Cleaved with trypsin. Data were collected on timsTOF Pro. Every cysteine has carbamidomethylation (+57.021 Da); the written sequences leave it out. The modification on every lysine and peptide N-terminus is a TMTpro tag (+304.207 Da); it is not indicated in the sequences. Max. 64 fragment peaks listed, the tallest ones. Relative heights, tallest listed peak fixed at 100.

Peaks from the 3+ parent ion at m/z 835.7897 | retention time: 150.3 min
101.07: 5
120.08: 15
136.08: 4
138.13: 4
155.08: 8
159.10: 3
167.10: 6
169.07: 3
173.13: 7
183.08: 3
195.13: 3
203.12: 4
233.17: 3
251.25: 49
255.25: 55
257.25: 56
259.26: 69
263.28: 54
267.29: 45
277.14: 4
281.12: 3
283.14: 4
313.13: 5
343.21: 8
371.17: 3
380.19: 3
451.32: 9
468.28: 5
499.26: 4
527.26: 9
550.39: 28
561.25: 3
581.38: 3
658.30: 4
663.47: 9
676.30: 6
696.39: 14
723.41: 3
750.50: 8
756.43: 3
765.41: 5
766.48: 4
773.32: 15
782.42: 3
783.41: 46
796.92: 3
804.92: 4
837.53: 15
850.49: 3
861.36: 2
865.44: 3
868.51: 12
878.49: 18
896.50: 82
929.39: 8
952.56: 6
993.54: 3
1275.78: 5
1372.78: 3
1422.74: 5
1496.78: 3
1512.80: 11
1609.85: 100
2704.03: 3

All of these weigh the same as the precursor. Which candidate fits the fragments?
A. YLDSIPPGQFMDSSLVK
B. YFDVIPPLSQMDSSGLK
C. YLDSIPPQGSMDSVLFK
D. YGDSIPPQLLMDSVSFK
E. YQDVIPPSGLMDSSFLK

A. Matched b and y ions per candidate: 14 for A, 3 for B, 8 for C, 3 for D and 2 for E.

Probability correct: 99%
Fragment annotation: y12 at 1609.85, b5 at 896.50, b4 at 783.41, y2 at 550.39, b5-H2O at 878.49, y5 at 837.53, b3 at 696.39, a5 at 868.51, y11 at 1512.80, y3 at 663.47, internal PPGQF at 527.26, y1 at 451.32, y4 at 750.50, y6 at 952.56, b10 at 1422.74, b4-H2O at 765.41, Q immonium at 101.07, b1 at 468.28, internal PPGQFM at 658.30, Y immonium at 136.08, internal PPGQ at 380.19, y12-NH3 2+ at 796.92, internal PGQFM at 561.25, b6 at 993.54